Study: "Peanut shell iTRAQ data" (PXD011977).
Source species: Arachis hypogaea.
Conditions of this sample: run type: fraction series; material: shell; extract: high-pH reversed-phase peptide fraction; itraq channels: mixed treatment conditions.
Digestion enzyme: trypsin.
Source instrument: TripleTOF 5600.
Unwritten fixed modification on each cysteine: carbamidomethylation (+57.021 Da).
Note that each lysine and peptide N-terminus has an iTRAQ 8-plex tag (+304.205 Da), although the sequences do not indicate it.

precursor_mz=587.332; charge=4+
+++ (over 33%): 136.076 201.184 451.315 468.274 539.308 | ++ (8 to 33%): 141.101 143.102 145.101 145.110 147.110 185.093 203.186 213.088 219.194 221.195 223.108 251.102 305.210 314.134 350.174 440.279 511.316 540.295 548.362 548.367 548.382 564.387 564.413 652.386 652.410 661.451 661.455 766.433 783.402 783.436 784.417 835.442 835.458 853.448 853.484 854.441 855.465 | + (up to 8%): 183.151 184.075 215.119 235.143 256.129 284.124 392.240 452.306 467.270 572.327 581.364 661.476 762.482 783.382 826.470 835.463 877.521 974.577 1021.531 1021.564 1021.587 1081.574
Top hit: YAINSVSYVAPDTPLK, confident, 99%
PTMs: only the fixed ones | Theoretical neutral mass: 2345.3092 Da | Share of listed intensity explained: 39% | Cleavages seen: 8 of 15 | Neutral mass: 2345.299 Da
Marked peaks:
  451.315 y1 +K
  661.455 y3 +PL
  877.521 y5 +DT
  974.577 y6 +P
  468.274 b1 +Y
  539.308 b2 +A
  652.386 b3 +I
  766.433 b4 +N
  835.463 b5-H2O
  1021.564 b7-H2O
  440.279 a1
  511.316 a2
  284.124 int(APD)
  314.134 int(PDT)
  136.076 Y immonium
  305.210 tag ion